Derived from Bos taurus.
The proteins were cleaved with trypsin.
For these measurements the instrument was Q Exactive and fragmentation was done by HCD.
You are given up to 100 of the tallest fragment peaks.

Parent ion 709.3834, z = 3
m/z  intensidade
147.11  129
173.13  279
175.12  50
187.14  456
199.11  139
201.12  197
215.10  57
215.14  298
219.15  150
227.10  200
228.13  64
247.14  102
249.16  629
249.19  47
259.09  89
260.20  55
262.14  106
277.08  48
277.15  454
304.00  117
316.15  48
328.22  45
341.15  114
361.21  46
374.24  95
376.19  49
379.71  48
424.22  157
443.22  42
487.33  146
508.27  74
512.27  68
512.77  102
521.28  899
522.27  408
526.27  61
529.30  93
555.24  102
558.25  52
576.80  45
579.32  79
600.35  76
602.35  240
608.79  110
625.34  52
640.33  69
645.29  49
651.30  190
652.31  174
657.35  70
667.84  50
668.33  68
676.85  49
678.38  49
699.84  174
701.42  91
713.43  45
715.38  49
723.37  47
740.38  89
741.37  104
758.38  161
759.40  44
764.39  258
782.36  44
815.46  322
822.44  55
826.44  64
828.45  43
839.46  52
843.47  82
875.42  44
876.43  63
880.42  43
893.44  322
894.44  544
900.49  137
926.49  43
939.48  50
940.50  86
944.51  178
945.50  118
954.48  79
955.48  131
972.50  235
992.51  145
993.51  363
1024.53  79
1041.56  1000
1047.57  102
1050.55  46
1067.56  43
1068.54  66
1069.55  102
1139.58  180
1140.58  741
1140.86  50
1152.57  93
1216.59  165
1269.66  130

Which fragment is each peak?
147.11 -> y(1) | 187.14 -> a(2) | 215.14 -> b(2) | 260.20 -> y(2) | 316.15 -> internal-TVD | 328.22 -> b(3) | 341.15 -> internal-PEN | 374.24 -> y(3) | 443.22 -> internal-LSNQ | 487.33 -> y(4) | 512.27 -> b(5)-NH3 | 512.77 -> y(9)-NH3 2+ | 521.28 -> y(9) 2+ | 555.24 -> internal-PENVD | 602.35 -> y(5) | 640.33 -> b(6)-NH3 | 657.35 -> b(6) | 701.42 -> y(6) | 815.46 -> y(7) | 839.46 -> b(8)-H2O | 926.49 -> y(8)-H2O | 944.51 -> y(8) | 955.48 -> b(9)-NH3 | 972.50 -> b(9) | 1024.53 -> y(9)-NH3 | 1041.56 -> y(9) | 1269.66 -> y(11)

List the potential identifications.
TILSNQTVDIPENVDINLK [99%]
Likely also present: YIFVELEPYSR (2+, m/z 708.36): 175.12 -> y(1) | 277.15 -> b(2) | 424.22 -> b(3) | 522.27 -> y(4) | 764.39 -> y(6) | 893.44 -> y(7) | 992.51 -> y(8) | 1139.58 -> y(9)